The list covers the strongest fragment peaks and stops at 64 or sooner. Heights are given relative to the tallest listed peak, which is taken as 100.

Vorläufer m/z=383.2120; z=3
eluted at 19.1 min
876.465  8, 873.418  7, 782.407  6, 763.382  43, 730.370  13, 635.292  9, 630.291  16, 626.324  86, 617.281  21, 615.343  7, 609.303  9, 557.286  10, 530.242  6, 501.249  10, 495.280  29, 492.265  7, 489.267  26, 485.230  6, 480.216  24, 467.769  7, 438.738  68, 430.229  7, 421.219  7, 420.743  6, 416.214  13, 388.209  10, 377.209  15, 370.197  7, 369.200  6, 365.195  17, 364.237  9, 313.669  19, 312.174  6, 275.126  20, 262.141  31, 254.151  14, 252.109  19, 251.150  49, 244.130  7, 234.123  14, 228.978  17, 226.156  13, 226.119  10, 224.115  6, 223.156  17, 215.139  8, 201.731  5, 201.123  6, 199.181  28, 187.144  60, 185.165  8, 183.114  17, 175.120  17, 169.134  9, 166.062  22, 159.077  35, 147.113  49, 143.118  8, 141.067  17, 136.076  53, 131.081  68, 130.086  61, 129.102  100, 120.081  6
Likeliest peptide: GTILHHNLDK
Est. probability: 99%
Chemical formula: C50H82N16O15 | Calculated monoisotopic mass: 1146.6146 Da | Precursor mass error: -0.3 ppm | Intensity explained: 68% | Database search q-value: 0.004 | Precursor neutral mass: 1146.614 Da | Residues whose order the peaks leave open: G1-T2, N7-L8
Peak identities: 129.102: y1-H2O, 626.324: y5, 438.738: y7^2, 131.081: a2, 130.086: y1-NH3, 187.144: internal TI-CO, 147.113: y1, 251.150: internal LH, 763.382: y6, 159.077: b2, 262.141: y2, 495.280: y8^2, 489.267: y4, 275.126: internal HH, 252.109: internal HN, 313.669: y5^2, 141.067: b2-H2O, 223.156: internal LH-CO, 365.195: internal HNL, 377.209: precursor-H2O^3, 254.151: b3-H2O, 388.209: internal LHH, 609.303: y5-NH3, 364.237: internal ILH, 876.465: y7, 215.139: internal TI, 430.229: y7-NH3^2, 244.130: y2-H2O, 224.115: internal HN-CO

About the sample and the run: Recorded for this sample: organism: Metallosphaera javensis; material: whole cells; treatment: none (host monoculture). Protease: trypsin. The instrument in this experiment was Orbitrap Exploris 480; ions were fragmented by HCD.